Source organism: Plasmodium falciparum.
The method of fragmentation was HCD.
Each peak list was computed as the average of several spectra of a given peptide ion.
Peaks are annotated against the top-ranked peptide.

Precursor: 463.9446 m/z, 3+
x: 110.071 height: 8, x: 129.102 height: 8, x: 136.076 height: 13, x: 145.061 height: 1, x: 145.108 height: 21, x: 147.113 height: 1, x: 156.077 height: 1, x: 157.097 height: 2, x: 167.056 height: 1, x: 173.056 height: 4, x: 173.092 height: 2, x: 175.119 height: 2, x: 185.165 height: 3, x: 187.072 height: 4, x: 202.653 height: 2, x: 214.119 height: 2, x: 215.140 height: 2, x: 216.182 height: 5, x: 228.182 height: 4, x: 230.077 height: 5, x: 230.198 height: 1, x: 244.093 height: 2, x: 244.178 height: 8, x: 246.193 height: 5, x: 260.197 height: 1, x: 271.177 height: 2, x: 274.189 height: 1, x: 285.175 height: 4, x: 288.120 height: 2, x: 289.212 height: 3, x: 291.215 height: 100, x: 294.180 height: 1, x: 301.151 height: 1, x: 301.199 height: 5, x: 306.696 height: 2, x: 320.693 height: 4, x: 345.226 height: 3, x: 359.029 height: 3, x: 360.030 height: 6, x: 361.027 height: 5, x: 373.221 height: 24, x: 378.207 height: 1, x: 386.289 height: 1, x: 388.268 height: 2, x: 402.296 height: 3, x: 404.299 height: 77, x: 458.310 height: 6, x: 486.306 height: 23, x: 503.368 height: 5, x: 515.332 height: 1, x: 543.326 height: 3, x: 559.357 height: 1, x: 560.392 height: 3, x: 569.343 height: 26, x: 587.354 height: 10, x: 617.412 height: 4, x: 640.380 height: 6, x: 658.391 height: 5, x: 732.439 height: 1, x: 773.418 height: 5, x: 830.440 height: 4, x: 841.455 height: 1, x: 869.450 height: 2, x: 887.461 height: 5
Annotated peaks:
129.10  int(GV-CO)
145.06  int(DG-CO)
145.11  cleaved tag
157.10  int(GV)
173.06  int(DG)
173.09  int(TA)
187.07  int(AD)
202.65  y2++
214.12  int(GGV)
215.14  int(LT)
216.18  a1
230.08  int(DGG)
244.09  int(ADG)
244.18  b1
274.19  y1-NH3
288.12  int(TAD)
291.22  y1
345.23  a2
373.22  b2
386.29  y2-H2O
404.30  y2
458.31  a3
486.31  b3
503.37  y3
559.36  a4
560.39  y4
569.34  b4-H2O
587.35  b4
617.41  y5
640.38  b5-H2O
658.39  b5
732.44  y6
773.42  b6
830.44  b7
869.45  b8-H2O
887.46  b8
Hits: {"[iTRAQ4plex]-VELTADGGVIK[iTRAQ4plex]": "high, 99%"}
Mods: an iTRAQ 4-plex tag on the N-terminus and an iTRAQ 4-plex tag on K11 | Explained intensity: 81% | Backbone bonds with an ion: 10 of 10 | Taxon: Plasmodium falciparum | Residues whose order the peaks leave open: none